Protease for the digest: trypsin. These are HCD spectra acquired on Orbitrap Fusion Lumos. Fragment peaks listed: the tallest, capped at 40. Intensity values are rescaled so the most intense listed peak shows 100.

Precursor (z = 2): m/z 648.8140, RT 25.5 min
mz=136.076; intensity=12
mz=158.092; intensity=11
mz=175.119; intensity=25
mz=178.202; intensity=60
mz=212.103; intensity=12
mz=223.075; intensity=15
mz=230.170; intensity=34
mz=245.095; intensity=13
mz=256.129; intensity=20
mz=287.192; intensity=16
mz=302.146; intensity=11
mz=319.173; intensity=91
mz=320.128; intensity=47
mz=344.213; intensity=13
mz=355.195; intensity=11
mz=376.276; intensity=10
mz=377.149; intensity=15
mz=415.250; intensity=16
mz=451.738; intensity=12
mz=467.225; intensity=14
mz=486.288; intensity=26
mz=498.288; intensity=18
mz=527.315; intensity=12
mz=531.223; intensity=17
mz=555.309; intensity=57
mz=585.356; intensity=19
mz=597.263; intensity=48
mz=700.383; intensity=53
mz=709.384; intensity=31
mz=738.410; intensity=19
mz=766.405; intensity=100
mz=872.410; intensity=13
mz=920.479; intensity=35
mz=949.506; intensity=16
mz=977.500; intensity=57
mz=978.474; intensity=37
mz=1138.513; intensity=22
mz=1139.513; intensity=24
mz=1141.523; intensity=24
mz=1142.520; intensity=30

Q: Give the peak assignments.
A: 223.075 [y2 +M[+15.9949]G] | 320.128 [y3 +P] | 377.149 [y4 +G] | 531.223 [y6 +PG] | 287.192 [b1 +[+229.1629]-G] | 344.213 [b2 +G] | 498.288 [b4 +PG] | 555.309 [b5 +G] | 709.384 [b7 +PG] | 766.405 [b8 +G] | 920.479 [b10 +PG] | 977.500 [b11 +G] | 256.129 [y3-CH4SO] | 467.225 [y6-CH4SO] | 527.315 [a5] | 738.410 [a8] | 949.506 [a11] | 212.103 [int(GPG)] | 230.170 [intact tag]

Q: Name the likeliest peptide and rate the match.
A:
1. [+229.1629]-GGPGGPGGPGGPM[+15.9949]G (confident)

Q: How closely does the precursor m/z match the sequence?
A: The mass error is +0.2 ppm, as the calculated m/z is 648.8138.

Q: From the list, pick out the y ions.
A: y2, y3, y4 and y6.

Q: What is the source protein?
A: RNA-binding protein EWS (Ewsr1, Q61545), residues 471 to 484.